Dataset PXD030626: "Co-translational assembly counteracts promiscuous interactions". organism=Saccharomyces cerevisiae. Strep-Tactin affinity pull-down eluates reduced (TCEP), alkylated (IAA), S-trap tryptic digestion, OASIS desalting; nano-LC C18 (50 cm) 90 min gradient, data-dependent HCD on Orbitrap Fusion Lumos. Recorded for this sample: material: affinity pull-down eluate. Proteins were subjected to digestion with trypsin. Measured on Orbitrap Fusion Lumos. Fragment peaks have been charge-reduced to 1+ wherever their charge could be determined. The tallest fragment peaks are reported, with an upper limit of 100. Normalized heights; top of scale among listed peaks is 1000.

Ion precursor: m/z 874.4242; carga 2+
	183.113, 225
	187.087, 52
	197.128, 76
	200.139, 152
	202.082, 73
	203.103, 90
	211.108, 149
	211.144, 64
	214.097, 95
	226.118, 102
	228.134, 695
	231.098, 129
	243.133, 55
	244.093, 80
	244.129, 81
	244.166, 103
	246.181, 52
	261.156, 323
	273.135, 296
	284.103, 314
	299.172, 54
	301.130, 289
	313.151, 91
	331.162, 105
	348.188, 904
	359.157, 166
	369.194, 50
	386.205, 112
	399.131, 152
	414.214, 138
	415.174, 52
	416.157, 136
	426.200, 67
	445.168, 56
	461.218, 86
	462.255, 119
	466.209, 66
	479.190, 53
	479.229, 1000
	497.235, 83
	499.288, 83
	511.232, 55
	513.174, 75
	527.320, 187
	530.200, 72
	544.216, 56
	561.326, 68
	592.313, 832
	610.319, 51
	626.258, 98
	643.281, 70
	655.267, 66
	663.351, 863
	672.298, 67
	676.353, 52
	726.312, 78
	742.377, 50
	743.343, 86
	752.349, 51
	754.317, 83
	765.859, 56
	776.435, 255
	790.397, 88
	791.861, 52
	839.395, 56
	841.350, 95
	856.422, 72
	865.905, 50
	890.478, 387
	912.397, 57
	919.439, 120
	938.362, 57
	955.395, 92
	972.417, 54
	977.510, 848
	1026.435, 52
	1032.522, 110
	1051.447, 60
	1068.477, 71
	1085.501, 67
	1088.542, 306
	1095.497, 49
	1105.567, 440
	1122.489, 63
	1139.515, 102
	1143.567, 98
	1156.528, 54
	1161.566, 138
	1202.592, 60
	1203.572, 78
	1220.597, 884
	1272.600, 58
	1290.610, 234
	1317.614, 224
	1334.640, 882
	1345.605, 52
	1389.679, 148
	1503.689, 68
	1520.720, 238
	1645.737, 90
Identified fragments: 261.156 y(2) +NK, 348.188 y(3) +S, 479.229 y(4) +M, 592.313 y(5) +L, 663.351 y(6) +A, 776.435 y(7) +L, 890.478 y(8) +N, 977.510 y(9) +S, 1105.567 y(10) +Q, 1220.597 y(11) +D, 1334.640 y(12) +N, 1520.720 y(13) +W, 228.134 b(2) +IN, 414.214 b(3) +W, 643.281 b(5) +ND, 972.417 b(8) +QSN, 1085.501 b(9) +L, 244.129 y(2)-NH3, 331.162 y(3)-NH3, 461.218 y(4)-H2O, 1088.542 y(10)-NH3, 1202.592 y(11)-H2O, 1203.572 y(11)-NH3, 1317.614 y(12)-NH3, 1503.689 y(13)-NH3, 752.349 y(13)-NH3(2+), 211.108 b(2)-NH3, 511.232 b(4)-NH3, 626.258 b(5)-NH3, 754.317 b(6)-NH3, 841.350 b(7)-NH3, 955.395 b(8)-NH3, 1068.477 b(9)-NH3, 1139.515 b(10)-NH3, 200.139 a(2), 865.905 precursor-NH3(2+), 202.082 int SN, 244.093 int DQ, 273.135 int NW-CO, 299.172 int NLA, 301.130 int NW, 386.205 int SNLA, 415.174 int NWN, 416.157 int WND, 445.168 int NDQS, 530.200 int NWND, 544.216 int WNDQ
Peptide call: INWNDQSNLALMSNK
ID confidence: 0.99
Formula: C74H118N22O25S
Precursor mass error: -1.2 ppm
Intensity explained: 72%
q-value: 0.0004
Protein: Nucleoporin NUP82 (NUP82, P40368)
Protein's organism: Saccharomyces cerevisiae
Specificity: one end was not made by the enzyme
Order not fixed by the main ion series: I1-N2, N14-K15